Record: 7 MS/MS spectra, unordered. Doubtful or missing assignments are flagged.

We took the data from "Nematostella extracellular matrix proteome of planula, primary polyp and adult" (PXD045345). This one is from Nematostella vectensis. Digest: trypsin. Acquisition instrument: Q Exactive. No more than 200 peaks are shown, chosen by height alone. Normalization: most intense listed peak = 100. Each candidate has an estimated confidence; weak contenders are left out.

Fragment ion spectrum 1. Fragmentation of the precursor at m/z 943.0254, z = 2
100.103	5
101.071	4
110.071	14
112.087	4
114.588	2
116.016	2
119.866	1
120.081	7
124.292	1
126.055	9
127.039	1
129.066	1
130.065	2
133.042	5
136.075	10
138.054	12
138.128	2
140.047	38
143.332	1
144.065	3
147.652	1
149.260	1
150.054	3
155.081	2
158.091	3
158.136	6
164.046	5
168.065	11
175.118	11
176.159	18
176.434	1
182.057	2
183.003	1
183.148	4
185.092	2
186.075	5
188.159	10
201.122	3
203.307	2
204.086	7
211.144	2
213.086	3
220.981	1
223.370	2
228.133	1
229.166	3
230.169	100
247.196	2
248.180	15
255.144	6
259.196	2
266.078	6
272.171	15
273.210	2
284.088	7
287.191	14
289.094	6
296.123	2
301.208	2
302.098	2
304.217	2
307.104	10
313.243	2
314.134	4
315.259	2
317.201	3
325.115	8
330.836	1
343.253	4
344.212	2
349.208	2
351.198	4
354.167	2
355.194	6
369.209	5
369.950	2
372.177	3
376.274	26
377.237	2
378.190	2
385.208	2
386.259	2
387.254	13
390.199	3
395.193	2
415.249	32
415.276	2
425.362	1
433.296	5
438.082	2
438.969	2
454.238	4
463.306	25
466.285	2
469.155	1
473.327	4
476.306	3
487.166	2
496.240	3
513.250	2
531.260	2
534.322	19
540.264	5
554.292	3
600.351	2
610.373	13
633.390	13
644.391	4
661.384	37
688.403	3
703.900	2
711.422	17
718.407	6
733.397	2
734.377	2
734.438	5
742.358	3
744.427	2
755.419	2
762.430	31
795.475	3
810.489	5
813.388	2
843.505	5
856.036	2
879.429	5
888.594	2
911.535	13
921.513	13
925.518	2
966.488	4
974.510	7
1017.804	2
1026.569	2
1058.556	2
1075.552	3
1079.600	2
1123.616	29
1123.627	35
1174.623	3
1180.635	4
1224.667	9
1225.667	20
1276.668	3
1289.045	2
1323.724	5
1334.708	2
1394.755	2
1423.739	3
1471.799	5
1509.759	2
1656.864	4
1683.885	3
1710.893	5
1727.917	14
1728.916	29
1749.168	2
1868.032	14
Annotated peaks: y(1) at 376.274 | y(2) at 463.306 | y(3) at 610.373 | y(4) at 711.422 | y(5) at 810.489 | y(6) at 911.535 | y(7) at 1026.569 | y(8) at 1123.616 | y(9) at 1224.667 | y(10) at 1323.724 | b(1) at 287.191 | b(2) at 415.249 | b(4) at 661.384 | b(5) at 762.430 | b(7) at 974.510 | b(8) at 1075.552 | b(9) at 1174.623 | b(12) at 1509.759 | b(5)-H2O at 744.427 | a(1) at 259.196 | a(2) at 387.254 | a(3) at 534.322 | a(4) at 633.390 | a(5) at 734.438 | TPD-H2O internal at 296.123 | TPD internal at 314.134 | imm(Q) at 101.071 | imm(F) at 120.081 | intact tag at 230.169
Proposed peptides:
  (+229.16)-GQFVTPDTVTFSK(+229.16) - 99%

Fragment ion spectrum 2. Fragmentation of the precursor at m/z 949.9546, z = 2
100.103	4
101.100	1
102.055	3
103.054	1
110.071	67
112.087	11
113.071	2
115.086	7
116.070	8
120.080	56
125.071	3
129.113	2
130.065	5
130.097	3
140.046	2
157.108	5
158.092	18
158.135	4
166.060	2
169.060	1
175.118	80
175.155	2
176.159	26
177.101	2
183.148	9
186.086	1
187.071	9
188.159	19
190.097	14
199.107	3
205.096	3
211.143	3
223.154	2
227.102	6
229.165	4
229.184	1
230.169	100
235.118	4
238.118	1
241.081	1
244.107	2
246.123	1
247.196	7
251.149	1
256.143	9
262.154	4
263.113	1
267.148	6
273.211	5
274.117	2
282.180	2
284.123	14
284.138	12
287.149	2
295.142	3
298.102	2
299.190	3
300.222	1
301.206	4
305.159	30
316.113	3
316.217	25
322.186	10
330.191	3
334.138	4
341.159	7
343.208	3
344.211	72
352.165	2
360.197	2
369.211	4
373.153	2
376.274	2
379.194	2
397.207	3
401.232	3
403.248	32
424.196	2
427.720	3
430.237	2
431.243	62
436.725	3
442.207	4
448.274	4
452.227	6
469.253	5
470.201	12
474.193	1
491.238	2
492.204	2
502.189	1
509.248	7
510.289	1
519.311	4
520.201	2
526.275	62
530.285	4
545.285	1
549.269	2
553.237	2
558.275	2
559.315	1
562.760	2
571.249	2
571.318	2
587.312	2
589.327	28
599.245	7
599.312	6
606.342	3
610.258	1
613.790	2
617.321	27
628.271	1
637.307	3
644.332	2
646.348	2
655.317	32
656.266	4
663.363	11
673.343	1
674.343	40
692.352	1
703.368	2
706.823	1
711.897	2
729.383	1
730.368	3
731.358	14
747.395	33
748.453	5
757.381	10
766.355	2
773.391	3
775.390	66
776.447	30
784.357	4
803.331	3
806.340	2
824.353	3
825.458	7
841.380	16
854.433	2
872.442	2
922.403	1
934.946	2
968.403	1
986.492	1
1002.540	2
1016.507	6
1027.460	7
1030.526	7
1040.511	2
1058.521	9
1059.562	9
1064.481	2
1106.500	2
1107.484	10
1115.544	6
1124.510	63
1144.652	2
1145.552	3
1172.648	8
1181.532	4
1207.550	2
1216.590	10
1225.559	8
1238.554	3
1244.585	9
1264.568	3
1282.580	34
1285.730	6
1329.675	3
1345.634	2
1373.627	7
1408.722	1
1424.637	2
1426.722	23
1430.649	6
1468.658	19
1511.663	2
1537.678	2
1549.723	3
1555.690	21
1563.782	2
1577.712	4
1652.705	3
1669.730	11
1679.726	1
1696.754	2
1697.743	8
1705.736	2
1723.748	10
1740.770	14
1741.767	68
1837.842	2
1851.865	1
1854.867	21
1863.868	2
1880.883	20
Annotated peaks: y(1) at 175.118 | y(2) at 322.186 | y(3) at 469.253 | y(4) at 526.275 | y(5) at 655.317 | y(6) at 784.357 | y(7) at 841.380 | y(8) at 1027.460 | y(9) at 1124.510 | y(9)(2+) at 562.760 | y(10) at 1225.559 | y(11) at 1282.580 | y(12) at 1468.658 | y(13) at 1555.690 | b(1) at 344.211 | b(2) at 431.243 | b(3) at 617.321 | b(4) at 674.343 | b(5) at 775.390 | b(6) at 872.442 | b(7) at 1058.521 | b(8) at 1115.544 | b(9) at 1244.585 | b(10) at 1373.627 | b(11) at 1430.649 | b(12) at 1577.712 | y(1)-H2O at 157.108 | y(1)-NH3 at 158.092 | y(2)-NH3 at 305.159 | y(3)-NH3 at 452.227 | y(4)-NH3 at 509.248 | y(5)-H2O at 637.307 | y(6)-H2O at 766.355 | y(7)-NH3 at 824.353 | y(9)-H2O at 1106.500 | y(9)-NH3 at 1107.484 | y(10)-H2O at 1207.550 | y(11)-H2O at 1264.568 | y(13)-H2O at 1537.678 | b(3)-H2O at 599.312 | b(5)-H2O at 757.381 | b(6)-H2O at 854.433 | b(7)-H2O at 1040.511 | a(1) at 316.217 | a(2) at 403.248 | a(3) at 589.327 | a(4) at 646.348 | a(5) at 747.395 | a(7) at 1030.526 | a(9) at 1216.590 | a(10) at 1345.634 | a(12) at 1549.723 | GE-H2O internal at 169.060 | GF-CO internal at 177.101 | GE internal at 187.071 | TP internal at 199.107 | GF internal at 205.096 | WG internal at 244.107 | SW-CO internal at 246.123 | PW-CO internal at 256.143 | FF-CO internal at 267.148 | SW internal at 274.117 | PW internal at 284.138 | FF internal at 295.142 | GEE-H2O internal at 298.102 | GEE internal at 316.113 | EGF internal at 334.138 | PWG internal at 341.159 | GFF internal at 352.165 | WGTP internal at 442.207 | PWGE internal at 470.201 | WGEE internal at 502.189 | PWGEE internal at 599.245 | PWGEEG internal at 656.266 | imm(E) at 102.055 | imm(R-NH3) at 112.087 | imm(F) at 120.080 | imm(R) at 129.113 | intact tag at 230.169
Proposed peptides:
  (+229.16)-NSWGTPWGEEGFFR - 99%

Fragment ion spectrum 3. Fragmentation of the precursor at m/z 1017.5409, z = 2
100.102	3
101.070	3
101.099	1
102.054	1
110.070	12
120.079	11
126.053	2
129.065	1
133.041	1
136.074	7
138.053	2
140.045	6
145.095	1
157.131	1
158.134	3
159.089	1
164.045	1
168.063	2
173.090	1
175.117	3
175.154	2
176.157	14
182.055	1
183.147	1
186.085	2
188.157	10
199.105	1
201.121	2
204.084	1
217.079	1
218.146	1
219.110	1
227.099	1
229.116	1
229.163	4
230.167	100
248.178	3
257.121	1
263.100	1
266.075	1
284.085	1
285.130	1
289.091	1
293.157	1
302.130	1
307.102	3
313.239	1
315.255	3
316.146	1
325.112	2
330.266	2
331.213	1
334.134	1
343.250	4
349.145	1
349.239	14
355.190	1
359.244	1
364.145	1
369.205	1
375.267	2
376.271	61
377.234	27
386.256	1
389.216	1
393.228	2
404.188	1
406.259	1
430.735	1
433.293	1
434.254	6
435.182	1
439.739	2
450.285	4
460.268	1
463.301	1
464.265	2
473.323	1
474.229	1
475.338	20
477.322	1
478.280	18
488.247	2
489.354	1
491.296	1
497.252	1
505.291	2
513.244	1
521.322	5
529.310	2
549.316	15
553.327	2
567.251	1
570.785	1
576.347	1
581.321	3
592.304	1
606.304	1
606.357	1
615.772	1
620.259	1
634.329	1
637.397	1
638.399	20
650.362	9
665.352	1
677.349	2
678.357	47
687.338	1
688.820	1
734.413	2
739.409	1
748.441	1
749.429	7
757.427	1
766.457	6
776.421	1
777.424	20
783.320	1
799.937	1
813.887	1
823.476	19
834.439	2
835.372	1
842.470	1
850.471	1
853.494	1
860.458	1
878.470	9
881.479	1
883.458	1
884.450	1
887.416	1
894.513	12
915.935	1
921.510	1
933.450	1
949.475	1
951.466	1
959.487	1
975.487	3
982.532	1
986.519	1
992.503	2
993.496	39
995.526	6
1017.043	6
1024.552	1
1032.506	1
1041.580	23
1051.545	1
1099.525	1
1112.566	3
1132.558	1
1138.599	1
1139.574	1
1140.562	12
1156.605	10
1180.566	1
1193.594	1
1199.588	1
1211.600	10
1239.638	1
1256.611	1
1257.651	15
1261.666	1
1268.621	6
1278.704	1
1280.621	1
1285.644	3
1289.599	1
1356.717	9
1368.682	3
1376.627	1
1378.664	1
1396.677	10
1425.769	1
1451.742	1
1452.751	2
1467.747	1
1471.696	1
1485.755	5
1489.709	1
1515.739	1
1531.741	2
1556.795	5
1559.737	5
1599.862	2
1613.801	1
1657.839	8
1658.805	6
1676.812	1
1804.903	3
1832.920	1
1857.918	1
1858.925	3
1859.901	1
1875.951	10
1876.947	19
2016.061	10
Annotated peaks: y(1) at 376.271 | y(2) at 475.338 | y(3) at 638.399 | y(4) at 766.457 | y(5) at 823.476 | y(6) at 894.513 | y(7) at 1041.580 | y(8) at 1156.605 | y(9) at 1257.651 | y(10) at 1356.717 | y(11) at 1485.755 | y(12) at 1556.795 | y(13) at 1657.839 | b(1) at 377.234 | b(2) at 478.280 | b(3) at 549.316 | b(4) at 678.357 | b(5) at 777.424 | b(6) at 878.470 | b(7) at 993.496 | b(8) at 1140.562 | b(9) at 1211.600 | b(10) at 1268.621 | b(11) at 1396.677 | b(12) at 1559.737 | b(13) at 1658.805 | y(1)-NH3 at 359.244 | y(4)-H2O at 748.441 | y(4)-NH3 at 749.429 | y(7)-NH3 at 1024.552 | y(8)-H2O at 1138.599 | y(8)-NH3 at 1139.574 | y(9)-H2O at 1239.638 | y(11)-H2O at 1467.747 | b(2)-H2O at 460.268 | b(6)-H2O at 860.458 | b(7)-H2O at 975.487 | b(9)-H2O at 1193.594 | b(11)-H2O at 1378.664 | a(1) at 349.239 | a(2) at 450.285 | a(3) at 521.322 | a(4) at 650.362 | a(6) at 850.471 | a(8) at 1112.566 | a(11) at 1368.682 | a(12) at 1531.741 | AG internal at 129.065 | TA-CO internal at 145.095 | TA internal at 173.090 | GQ internal at 186.085 | VT internal at 201.121 | TD internal at 217.079 | FA internal at 219.110 | EV internal at 229.116 | AGQ internal at 257.121 | DF internal at 263.100 | TAE internal at 302.130 | VTD internal at 316.146 | DFA internal at 334.134 | GQY internal at 349.145 | TDF internal at 364.145 | FAGQ internal at 404.188 | TDFA internal at 435.182 | imm(Q) at 101.070 | imm(E) at 102.054 | imm(F) at 120.079 | imm(Y) at 136.074 | intact tag at 230.167
Proposed peptides:
  (+229.16)-FTAEVTDFAGQYVK(+229.16) - 99%

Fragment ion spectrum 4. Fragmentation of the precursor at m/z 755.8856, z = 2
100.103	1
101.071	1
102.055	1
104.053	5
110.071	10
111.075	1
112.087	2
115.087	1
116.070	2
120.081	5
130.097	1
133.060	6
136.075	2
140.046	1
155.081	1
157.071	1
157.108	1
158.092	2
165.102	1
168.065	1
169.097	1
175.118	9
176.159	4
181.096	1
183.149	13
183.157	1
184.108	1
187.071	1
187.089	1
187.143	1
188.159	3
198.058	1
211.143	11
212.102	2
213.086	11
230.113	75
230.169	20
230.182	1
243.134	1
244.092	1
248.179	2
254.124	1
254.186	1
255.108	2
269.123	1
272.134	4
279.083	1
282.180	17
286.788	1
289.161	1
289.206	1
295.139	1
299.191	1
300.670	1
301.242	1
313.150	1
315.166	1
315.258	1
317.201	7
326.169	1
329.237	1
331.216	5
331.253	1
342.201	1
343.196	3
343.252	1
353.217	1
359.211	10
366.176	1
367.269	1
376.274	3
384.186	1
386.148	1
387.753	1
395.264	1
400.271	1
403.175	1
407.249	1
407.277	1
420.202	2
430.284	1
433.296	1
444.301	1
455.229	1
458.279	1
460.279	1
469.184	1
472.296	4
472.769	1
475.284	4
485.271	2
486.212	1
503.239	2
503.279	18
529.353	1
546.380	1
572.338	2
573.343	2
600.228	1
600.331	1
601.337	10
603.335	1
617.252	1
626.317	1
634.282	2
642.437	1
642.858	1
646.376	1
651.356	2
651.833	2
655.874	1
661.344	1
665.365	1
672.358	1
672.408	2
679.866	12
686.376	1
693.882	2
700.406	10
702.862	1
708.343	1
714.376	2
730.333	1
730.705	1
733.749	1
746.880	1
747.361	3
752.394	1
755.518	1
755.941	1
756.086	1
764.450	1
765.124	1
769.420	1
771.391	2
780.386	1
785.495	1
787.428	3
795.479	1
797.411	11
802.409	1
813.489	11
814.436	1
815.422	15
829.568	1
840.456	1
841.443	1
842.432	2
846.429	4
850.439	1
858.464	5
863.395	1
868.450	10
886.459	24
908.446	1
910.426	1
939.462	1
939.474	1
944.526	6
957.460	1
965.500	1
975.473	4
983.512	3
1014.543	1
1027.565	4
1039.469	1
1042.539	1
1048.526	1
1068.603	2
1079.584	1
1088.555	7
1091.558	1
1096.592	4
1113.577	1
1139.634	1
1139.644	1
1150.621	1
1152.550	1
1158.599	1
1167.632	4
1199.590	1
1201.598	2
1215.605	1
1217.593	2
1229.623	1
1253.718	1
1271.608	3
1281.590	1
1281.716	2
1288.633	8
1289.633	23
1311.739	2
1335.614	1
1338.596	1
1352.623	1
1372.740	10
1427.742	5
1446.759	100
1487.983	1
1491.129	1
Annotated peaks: y(1) at 175.118 | y(2) at 289.161 | y(3) at 420.202 | y(7) at 910.426 | y(8) at 1039.469 | y(9) at 1152.550 | b(1) at 359.211 | b(2) at 472.296 | b(3) at 601.337 | b(4) at 700.406 | b(5) at 813.489 | b(6) at 944.526 | b(7) at 1091.558 | y(1)-H2O at 157.108 | y(1)-NH3 at 158.092 | y(2)-NH3 at 272.134 | y(3)-NH3 at 403.175 | y(4)-CH4SO at 503.239 | y(5)-CH4SO at 634.282 | y(6)-CH4SO at 747.361 | y(7)-CH4SO at 846.429 | y(8)-CH4SO at 975.473 | y(9)-CH4SO at 1088.555 | b(5)-H2O at 795.479 | b(7)-CH4SO at 1027.565 | b(8)-CH4SO at 1158.599 | a(1) at 331.216 | a(2) at 444.301 | a(3) at 573.343 | a(4) at 672.408 | a(5) at 785.495 | precursor-H2O(2+) at 746.880 | imm(E) at 102.055 | imm(M) at 104.053 | imm(R-NH3) at 112.087 | intact tag at 230.169
Proposed peptides:
  (+229.16)-ELEVLMM(+15.99)MNR - 80%
  (+229.16)-ELEVLM(+15.99)MMNR - 10%
Too few site-determining ions to place the modification firmly.

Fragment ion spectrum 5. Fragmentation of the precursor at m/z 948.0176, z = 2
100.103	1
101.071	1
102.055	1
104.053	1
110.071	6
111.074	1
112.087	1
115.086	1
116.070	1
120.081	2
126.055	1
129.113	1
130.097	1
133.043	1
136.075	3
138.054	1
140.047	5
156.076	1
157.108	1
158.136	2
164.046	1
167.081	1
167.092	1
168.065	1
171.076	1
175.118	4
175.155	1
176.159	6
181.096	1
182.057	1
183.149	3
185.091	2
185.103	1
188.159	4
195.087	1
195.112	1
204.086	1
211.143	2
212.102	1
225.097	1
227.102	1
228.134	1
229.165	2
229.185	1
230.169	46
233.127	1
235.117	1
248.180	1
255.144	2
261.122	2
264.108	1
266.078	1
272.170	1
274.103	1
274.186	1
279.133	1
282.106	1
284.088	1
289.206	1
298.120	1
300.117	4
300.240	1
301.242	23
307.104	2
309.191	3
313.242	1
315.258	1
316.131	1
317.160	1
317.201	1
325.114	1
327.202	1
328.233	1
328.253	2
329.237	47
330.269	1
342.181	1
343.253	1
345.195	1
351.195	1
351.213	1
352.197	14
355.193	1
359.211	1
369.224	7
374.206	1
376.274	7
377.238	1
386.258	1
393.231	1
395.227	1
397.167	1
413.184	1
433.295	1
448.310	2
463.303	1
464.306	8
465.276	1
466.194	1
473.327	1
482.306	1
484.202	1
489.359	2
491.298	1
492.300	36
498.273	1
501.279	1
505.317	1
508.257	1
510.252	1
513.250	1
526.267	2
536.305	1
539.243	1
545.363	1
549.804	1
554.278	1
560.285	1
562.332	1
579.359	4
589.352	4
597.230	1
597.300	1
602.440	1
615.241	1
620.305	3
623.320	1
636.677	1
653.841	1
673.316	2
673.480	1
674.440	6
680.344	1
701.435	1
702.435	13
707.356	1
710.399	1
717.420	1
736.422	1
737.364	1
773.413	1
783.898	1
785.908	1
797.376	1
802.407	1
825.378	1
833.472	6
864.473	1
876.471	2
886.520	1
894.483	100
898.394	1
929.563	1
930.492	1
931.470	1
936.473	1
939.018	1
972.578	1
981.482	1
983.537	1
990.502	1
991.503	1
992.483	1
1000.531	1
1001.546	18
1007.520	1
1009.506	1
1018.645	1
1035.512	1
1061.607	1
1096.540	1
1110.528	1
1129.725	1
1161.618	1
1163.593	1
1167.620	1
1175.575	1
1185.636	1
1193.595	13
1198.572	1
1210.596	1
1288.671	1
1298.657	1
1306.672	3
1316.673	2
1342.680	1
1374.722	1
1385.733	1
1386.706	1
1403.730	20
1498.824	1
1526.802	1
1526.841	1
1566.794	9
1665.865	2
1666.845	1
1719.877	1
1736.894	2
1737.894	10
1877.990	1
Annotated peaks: y(1) at 175.118 | y(2) at 272.170 | y(3) at 369.224 | y(4) at 482.306 | y(5) at 579.359 | y(6) at 710.399 | y(8) at 894.483 | y(9) at 1009.506 | y(10) at 1096.540 | y(11) at 1193.595 | y(11)(2+) at 597.300 | y(12) at 1306.672 | y(12)(2+) at 653.841 | y(13) at 1403.730 | y(14) at 1566.794 | y(14)(2+) at 783.898 | b(1) at 329.237 | b(2) at 492.300 | b(3) at 589.352 | b(4) at 702.435 | b(6) at 886.520 | b(7) at 1001.546 | b(9) at 1185.636 | b(10) at 1316.673 | b(12) at 1526.802 | y(1)-H2O at 157.108 | y(2)-NH3 at 255.144 | y(3)-H2O at 351.213 | y(3)-NH3 at 352.197 | y(4)-NH3 at 465.276 | y(5)-NH3 at 562.332 | y(8)-H2O at 876.471 | y(9)-H2O at 991.503 | y(9)-NH3 at 992.483 | y(11)-H2O at 1175.575 | y(12)-H2O at 1288.671 | y(13)-NH3 at 1386.706 | b(7)-H2O at 983.537 | b(9)-H2O at 1167.620 | b(10)-H2O at 1298.657 | a(1) at 301.242 | a(2) at 464.306 | a(4) at 674.440 | PS-H2O internal at 167.081 | PL-CO internal at 183.149 | PS internal at 185.091 | PP internal at 195.112 | PL internal at 211.143 | YP-CO internal at 233.127 | YP internal at 261.122 | PSD-H2O internal at 282.106 | PSM-H2O internal at 298.120 | PSD internal at 300.117 | PSM internal at 316.131 | MPL internal at 342.181 | YPL internal at 374.206 | PLPS internal at 395.227 | PSDP internal at 397.167 | PSMP internal at 413.184 | PSDPS internal at 484.202 | PLPSD internal at 510.252 | PSMPL internal at 526.267 | PSDPSM internal at 615.241 | PSMPLP internal at 623.320 | imm(M) at 104.053 | imm(R-NH3) at 112.087 | imm(R) at 129.113 | imm(Y) at 136.075 | intact tag at 230.169
Proposed peptides:
  (+229.16)-VYPLPSDPSMPLPPR - 99%

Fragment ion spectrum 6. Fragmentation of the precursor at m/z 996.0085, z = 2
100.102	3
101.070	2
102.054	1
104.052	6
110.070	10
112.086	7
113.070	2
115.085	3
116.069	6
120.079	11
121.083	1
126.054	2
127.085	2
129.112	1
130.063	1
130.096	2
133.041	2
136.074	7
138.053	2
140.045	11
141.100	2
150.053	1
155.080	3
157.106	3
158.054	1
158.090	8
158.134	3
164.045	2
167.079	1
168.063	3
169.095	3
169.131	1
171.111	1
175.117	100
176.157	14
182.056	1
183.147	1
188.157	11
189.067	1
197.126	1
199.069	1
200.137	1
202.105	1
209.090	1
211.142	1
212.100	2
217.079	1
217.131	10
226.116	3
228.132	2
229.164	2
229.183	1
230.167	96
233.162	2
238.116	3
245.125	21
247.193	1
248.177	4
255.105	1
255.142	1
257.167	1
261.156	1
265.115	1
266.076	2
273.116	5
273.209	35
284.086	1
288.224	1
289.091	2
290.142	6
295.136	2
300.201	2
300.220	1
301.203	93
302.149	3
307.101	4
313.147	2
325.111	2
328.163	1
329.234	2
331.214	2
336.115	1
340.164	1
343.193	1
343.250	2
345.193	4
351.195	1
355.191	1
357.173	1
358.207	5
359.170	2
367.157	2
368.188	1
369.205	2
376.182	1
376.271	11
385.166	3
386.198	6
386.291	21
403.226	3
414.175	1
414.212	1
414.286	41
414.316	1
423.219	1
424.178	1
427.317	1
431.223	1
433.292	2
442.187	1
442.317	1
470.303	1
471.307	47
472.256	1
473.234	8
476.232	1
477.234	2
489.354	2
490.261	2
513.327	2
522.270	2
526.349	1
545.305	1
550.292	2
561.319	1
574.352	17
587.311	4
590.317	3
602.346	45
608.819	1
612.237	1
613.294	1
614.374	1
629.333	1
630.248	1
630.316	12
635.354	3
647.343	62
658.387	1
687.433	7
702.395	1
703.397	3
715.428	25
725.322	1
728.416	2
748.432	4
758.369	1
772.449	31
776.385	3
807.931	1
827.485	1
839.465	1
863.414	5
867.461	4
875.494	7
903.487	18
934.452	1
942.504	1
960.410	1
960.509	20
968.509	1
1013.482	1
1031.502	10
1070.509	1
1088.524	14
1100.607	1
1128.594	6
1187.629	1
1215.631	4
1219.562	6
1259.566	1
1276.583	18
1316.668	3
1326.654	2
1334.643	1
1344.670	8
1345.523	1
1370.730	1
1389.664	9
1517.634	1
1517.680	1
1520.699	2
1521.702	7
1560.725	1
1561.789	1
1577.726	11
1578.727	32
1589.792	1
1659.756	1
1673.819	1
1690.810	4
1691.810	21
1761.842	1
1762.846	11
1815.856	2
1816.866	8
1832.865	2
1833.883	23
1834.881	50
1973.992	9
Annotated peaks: y(1) at 175.117 | y(2) at 290.142 | y(3) at 403.226 | y(4) at 550.292 | y(5) at 647.343 | y(6) at 776.385 | y(7) at 863.414 | y(8) at 934.452 | y(9) at 1031.502 | y(10) at 1088.524 | y(11) at 1219.562 | y(12) at 1276.583 | y(13) at 1389.664 | y(14) at 1520.699 | y(15) at 1577.726 | y(16) at 1690.810 | b(1) at 301.203 | b(2) at 414.286 | b(3) at 471.307 | b(4) at 602.346 | b(5) at 715.428 | b(6) at 772.449 | b(7) at 903.487 | b(8) at 960.509 | b(10) at 1128.594 | b(11) at 1215.631 | b(12) at 1344.670 | y(1)-H2O at 157.106 | y(1)-NH3 at 158.090 | y(2)-NH3 at 273.116 | y(3)-NH3 at 386.198 | y(5)-H2O at 629.333 | y(5)-NH3 at 630.316 | y(6)-H2O at 758.369 | y(10)-H2O at 1070.509 | y(12)-NH3 at 1259.566 | b(8)-H2O at 942.504 | b(12)-H2O at 1326.654 | a(1) at 273.209 | a(2) at 386.291 | a(4) at 574.352 | a(5) at 687.433 | a(7) at 875.494 | a(10) at 1100.607 | a(11) at 1187.629 | a(12) at 1316.668 | GP-CO internal at 127.085 | PA-CO internal at 141.100 | GP internal at 155.080 | PA internal at 169.095 | IG internal at 171.111 | GM internal at 189.067 | SE-H2O internal at 199.069 | SE internal at 217.079 | PF-CO internal at 217.131 | GPA internal at 226.116 | FI-CO internal at 233.162 | PF internal at 245.125 | FI internal at 261.156 | IGM internal at 302.149 | GPAS internal at 313.147 | PFI internal at 358.207 | GMLG internal at 359.170 | FID internal at 376.182 | PASE internal at 385.166 | PFID internal at 473.234 | imm(E) at 102.054 | imm(M) at 104.052 | imm(R-NH3) at 112.086 | imm(F) at 120.079 | imm(R) at 129.112 | intact tag at 230.167 | imm(F) 13C at 121.083
Proposed peptides:
  (+229.16)-AIGMLGMGPASEPFIDR - 99%

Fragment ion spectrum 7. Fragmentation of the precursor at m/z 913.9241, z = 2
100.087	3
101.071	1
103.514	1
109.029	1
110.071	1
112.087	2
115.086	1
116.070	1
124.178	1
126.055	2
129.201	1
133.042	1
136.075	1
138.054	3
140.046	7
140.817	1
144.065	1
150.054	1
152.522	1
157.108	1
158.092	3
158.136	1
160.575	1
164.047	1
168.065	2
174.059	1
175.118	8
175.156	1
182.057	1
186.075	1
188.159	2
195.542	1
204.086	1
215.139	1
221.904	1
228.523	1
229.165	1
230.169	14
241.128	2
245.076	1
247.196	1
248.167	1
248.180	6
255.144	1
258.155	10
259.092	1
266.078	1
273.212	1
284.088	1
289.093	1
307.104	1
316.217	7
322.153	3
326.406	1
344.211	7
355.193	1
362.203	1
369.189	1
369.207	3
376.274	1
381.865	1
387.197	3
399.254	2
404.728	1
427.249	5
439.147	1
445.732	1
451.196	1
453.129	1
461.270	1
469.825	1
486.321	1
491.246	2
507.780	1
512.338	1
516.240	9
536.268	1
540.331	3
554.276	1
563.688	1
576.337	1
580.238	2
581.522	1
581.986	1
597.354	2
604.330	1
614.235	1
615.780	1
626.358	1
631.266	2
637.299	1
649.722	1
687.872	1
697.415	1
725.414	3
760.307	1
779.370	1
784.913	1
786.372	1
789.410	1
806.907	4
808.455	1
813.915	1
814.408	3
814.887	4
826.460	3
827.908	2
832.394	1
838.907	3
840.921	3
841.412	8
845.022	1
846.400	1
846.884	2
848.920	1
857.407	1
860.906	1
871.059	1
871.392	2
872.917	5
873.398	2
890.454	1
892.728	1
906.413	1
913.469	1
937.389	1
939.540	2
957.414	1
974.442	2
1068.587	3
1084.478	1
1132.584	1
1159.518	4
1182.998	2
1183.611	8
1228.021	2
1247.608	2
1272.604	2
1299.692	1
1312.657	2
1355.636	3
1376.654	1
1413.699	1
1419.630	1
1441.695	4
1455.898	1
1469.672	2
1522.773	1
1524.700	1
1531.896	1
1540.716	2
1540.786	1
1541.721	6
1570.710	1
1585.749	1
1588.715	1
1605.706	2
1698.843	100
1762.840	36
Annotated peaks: y(1) at 175.118 | y(2) at 322.153 | y(3) at 451.196 | y(4) at 580.238 | y(7) at 937.389 | b(1) at 344.211 | b(2) at 491.246 | b(3) at 604.330 | b(5) at 789.410 | b(6) at 890.454 | b(8) at 1132.584 | b(9) at 1247.608 | b(10) at 1376.654 | y(1)-H2O at 157.108 | y(1)-NH3 at 158.092 | y(2)-CH4SO at 258.155 | y(3)-CH4SO at 387.197 | y(4)-CH4SO at 516.240 | y(5)-CH4SO at 631.266 | y(6)-CH4SO at 760.307 | y(7)-CH4SO at 873.398 | y(8)-CH4SO at 974.442 | y(10)-CH4SO at 1159.518 | y(11)-CH4SO at 1272.604 | y(12)-CH4SO at 1419.630 | b(2)-CH4SO at 427.249 | b(3)-CH4SO at 540.331 | b(4)-CH4SO at 597.354 | b(5)-CH4SO at 725.414 | b(6)-CH4SO at 826.460 | b(7)-CH4SO at 939.540 | b(8)-CH4SO at 1068.587 | b(9)-CH4SO at 1183.611 | b(10)-CH4SO at 1312.657 | b(11)-CH4SO at 1441.695 | a(1) at 316.217 | a(3) at 576.337 | imm(Q) at 101.071 | imm(R-NH3) at 112.087 | intact tag at 230.169
Proposed peptides:
  (+229.16)-NM(+15.99)LGQTLEDEEM(+15.99)R - 90%